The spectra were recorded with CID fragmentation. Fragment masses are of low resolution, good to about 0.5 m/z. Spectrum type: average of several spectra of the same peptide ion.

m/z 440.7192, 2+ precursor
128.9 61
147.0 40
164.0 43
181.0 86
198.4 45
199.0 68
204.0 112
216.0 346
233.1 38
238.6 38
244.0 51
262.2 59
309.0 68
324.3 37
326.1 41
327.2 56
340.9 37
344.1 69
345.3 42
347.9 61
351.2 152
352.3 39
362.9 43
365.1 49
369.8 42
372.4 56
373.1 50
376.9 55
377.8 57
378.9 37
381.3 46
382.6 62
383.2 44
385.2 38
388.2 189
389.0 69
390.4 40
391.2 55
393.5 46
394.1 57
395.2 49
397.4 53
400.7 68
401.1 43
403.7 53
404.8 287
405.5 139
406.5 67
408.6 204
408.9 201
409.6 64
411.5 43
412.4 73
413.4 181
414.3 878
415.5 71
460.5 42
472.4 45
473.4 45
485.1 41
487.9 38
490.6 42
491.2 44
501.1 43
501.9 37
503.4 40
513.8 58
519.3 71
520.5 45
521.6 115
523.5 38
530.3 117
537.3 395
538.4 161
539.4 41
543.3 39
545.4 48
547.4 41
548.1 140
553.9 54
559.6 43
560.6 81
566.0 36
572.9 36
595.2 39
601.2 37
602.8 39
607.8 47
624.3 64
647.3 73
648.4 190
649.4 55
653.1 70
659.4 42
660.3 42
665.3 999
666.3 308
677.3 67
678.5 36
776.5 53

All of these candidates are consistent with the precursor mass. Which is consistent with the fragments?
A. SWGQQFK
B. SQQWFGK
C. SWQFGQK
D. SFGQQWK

B, which is SQQWFGK.

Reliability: 99%
Peak labels: 147.0 y1; 199.0 b2-NH3; 204.0 y2; 216.0 b2; 326.1 b3-H2O; 327.2 b3-NH3; 344.1 b3; 351.2 y3; 352.3 y3 M+1; 530.3 b4; 537.3 y4; 538.4 y4 M+1; 648.4 y5-NH3; 649.4 y5-NH3 M+1; 665.3 y5; 666.3 y5 M+1; 677.3 b5